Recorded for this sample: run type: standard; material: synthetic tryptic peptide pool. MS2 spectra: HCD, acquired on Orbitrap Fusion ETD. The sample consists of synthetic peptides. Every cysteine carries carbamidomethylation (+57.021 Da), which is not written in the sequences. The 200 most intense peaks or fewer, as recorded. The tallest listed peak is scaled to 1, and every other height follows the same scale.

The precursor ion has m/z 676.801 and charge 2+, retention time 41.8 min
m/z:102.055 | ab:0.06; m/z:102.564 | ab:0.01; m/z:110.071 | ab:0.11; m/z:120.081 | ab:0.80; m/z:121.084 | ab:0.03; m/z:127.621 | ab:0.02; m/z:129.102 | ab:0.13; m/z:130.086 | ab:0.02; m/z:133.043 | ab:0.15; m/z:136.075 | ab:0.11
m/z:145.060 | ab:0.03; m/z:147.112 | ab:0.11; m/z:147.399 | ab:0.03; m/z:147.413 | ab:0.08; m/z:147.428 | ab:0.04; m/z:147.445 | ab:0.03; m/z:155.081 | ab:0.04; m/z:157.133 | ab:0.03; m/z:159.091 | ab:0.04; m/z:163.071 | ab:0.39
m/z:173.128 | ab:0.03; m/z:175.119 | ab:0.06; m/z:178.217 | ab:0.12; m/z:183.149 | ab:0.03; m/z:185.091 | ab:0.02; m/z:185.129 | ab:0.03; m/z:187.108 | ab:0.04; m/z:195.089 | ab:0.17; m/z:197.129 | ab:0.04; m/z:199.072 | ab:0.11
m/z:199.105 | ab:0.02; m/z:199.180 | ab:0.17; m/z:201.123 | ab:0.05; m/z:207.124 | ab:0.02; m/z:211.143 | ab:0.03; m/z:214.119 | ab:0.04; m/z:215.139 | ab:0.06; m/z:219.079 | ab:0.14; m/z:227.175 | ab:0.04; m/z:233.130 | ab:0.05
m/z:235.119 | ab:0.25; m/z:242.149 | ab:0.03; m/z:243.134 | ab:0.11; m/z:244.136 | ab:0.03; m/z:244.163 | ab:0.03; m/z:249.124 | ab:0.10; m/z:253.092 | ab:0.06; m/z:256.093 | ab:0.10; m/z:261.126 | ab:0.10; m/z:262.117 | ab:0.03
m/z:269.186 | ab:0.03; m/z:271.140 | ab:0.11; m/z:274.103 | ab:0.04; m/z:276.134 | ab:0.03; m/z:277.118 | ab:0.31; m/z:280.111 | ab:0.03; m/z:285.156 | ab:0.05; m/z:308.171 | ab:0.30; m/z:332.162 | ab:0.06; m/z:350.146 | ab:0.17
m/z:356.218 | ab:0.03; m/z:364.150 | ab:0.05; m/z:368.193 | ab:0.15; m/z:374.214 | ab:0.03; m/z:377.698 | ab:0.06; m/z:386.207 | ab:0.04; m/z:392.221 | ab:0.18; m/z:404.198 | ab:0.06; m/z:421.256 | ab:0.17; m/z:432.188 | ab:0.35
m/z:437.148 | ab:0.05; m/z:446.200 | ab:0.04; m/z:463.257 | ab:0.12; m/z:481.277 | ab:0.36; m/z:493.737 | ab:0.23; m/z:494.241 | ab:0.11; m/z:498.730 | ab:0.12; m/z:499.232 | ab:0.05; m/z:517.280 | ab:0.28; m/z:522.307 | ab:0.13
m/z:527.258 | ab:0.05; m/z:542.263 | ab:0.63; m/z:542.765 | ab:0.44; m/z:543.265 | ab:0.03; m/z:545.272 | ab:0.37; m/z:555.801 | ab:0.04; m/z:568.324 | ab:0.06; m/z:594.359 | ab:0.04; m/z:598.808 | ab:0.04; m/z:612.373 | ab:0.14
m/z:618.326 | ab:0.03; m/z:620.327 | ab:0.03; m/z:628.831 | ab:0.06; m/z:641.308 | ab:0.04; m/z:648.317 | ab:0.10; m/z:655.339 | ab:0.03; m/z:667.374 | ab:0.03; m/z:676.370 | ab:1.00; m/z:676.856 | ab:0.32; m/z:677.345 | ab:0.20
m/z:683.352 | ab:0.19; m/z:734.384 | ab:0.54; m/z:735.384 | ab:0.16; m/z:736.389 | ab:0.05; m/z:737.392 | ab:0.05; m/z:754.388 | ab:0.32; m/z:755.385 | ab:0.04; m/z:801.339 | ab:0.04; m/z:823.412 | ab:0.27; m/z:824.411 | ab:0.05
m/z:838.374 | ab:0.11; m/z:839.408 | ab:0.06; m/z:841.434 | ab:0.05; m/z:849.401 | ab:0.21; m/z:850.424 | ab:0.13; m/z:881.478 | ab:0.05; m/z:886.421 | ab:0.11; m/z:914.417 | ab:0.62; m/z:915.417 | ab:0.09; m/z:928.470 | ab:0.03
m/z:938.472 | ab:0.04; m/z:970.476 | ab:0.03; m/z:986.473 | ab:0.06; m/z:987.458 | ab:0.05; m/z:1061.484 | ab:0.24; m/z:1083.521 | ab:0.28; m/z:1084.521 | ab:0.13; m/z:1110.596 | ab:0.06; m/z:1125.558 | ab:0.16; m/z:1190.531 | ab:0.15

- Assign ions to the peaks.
  * 163.071 = y2+ +SG
* 195.089 = b2+ +GH
* 308.171 = b3+ +L
* 421.256 = b4+ +I
* 568.324 = b5+ +F
* 683.352 = b6+ +D
* 754.388 = b7+ +A
* 377.698 = b7++
* 914.417 = b8+ +C
* 1061.484 = b9+ +F
* 1190.531 = b10+ +E
* 145.060 = y2-H2O+
* 274.103 = y3-H2O+
* 886.421 = a8+
* 364.150 = FES internal
* 437.148 = CFE internal
* 102.055 = E immonium
* 110.071 = H immonium
* 120.081 = F immonium
* 133.043 = C(cam) immonium
* 121.084 = F immonium isotope
* 755.385 = b7+ isotope
* 915.417 = b8+ isotope

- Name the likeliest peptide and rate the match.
  GHLIFDACFESG - firm

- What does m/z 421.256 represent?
  The peak at m/z 421.256 belongs to b4+, i.e. the first 4 residues (GHLI), charge 1+.